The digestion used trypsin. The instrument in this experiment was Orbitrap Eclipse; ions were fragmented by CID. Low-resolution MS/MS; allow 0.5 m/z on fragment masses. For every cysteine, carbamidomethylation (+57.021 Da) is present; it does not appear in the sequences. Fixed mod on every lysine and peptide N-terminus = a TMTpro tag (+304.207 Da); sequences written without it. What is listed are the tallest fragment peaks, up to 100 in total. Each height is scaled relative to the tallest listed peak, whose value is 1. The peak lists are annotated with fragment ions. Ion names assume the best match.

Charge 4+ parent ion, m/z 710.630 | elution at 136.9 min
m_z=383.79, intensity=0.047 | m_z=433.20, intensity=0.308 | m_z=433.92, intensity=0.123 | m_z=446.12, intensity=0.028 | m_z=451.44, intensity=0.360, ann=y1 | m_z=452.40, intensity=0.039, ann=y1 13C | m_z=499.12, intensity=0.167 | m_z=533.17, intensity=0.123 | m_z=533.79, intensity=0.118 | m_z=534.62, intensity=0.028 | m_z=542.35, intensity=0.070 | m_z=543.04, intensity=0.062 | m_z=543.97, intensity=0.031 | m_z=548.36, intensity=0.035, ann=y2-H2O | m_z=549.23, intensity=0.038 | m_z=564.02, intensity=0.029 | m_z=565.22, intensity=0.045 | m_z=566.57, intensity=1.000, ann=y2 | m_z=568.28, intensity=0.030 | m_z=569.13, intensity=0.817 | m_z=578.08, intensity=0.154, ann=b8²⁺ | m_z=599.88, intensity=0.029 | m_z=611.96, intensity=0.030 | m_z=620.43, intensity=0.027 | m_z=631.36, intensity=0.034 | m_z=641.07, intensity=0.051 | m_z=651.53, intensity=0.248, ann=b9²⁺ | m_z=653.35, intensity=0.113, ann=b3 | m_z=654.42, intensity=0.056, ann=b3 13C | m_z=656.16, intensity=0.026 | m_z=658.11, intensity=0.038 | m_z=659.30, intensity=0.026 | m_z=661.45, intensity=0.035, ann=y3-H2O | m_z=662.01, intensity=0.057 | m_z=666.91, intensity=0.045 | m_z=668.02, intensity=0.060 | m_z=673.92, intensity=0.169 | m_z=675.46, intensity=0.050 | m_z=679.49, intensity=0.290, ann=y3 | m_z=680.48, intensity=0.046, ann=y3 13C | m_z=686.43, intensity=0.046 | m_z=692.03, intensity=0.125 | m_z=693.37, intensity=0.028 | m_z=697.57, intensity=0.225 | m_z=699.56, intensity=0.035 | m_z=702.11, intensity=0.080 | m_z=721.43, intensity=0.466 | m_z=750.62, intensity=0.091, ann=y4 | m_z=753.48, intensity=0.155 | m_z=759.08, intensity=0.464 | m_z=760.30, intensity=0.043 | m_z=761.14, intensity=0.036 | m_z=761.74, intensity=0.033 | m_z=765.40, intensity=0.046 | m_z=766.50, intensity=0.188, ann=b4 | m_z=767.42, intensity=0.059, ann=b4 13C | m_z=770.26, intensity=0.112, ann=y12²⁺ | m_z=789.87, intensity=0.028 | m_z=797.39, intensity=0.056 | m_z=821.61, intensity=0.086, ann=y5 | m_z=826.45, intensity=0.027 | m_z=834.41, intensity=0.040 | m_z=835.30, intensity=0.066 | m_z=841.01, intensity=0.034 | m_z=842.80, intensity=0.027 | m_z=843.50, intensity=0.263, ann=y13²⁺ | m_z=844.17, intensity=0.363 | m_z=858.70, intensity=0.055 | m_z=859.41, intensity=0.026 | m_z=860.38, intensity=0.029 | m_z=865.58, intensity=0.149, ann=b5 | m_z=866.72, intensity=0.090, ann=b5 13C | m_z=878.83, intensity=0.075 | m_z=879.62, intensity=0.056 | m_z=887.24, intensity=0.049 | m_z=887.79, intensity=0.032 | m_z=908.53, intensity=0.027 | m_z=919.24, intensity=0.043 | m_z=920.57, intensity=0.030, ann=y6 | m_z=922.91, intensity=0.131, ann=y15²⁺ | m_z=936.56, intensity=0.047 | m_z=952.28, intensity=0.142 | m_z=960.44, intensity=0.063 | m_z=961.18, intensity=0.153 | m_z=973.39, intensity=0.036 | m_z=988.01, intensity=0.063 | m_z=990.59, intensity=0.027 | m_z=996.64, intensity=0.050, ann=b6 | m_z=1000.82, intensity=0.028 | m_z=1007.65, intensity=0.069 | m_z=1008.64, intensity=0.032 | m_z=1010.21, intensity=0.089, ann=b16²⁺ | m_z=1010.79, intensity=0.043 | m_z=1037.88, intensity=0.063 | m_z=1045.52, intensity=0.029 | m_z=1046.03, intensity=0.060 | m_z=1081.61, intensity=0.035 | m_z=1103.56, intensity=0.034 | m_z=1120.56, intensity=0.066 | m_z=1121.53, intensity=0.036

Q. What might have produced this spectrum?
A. YNALVMSAFNNDAGFVAALDK (prob. 99%)

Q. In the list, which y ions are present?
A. y1, y2, y3, y4, y5, y6, y12, y13 and y15.

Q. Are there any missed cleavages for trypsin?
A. There are none.

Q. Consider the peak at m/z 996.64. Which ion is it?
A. The peak at m/z 996.64 comes from b6, that is, the first 6 residues (YNALVM), charge 1+.